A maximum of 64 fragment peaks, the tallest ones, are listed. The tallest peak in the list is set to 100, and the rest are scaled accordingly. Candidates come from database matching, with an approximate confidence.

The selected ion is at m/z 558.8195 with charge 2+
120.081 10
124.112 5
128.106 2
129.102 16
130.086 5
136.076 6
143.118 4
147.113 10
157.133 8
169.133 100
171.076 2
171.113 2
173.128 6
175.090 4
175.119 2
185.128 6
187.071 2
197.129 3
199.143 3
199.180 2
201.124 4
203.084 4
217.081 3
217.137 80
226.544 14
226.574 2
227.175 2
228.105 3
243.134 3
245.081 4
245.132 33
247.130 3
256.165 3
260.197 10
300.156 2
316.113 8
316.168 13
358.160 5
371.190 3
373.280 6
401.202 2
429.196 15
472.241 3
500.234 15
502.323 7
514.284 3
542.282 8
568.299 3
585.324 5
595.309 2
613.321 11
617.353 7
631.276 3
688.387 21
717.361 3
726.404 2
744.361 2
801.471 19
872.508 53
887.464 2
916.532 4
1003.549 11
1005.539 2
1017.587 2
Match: LMALADEIIK - near certain
Calculated monoisotopic mass: 1115.6260 Da
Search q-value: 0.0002
Protein: Thymidine kinase (tdk, H9UC68)
Residues: 131-140
Organism: Fervidobacterium pennivorans
Neutral mass: 1115.624 Da
Peak annotations:
147.113 y1 +K
260.197 y2 +I
373.280 y3 +I
502.323 y4 +E
617.353 y5 +D
688.387 y6 +A
801.471 y7 +L
872.508 y8 +A
1003.549 y9 +M
245.132 b2 +LM
316.168 b3 +A
744.361 b7
129.102 y1-H2O
130.086 y1-NH3
217.137 a2
157.133 AL-CO internal
175.090 MA-CO internal
185.128 AL internal
187.071 AD internal
199.180 II-CO internal
203.084 MA internal
227.175 II internal
243.134 EI internal
256.165 ALA internal
300.156 LAD internal
316.113 ADE internal
358.160 DEI internal
371.190 ALAD internal
429.196 LADE internal

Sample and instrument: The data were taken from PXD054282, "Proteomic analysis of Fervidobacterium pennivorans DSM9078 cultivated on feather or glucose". Species: Fervidobacterium pennivorans DSM 9078. Recorded for this sample: strain: DSM 9078; genome: CP003260. The proteins had been digested by trypsin. What were the spectra measured on? Orbitrap Exploris 480.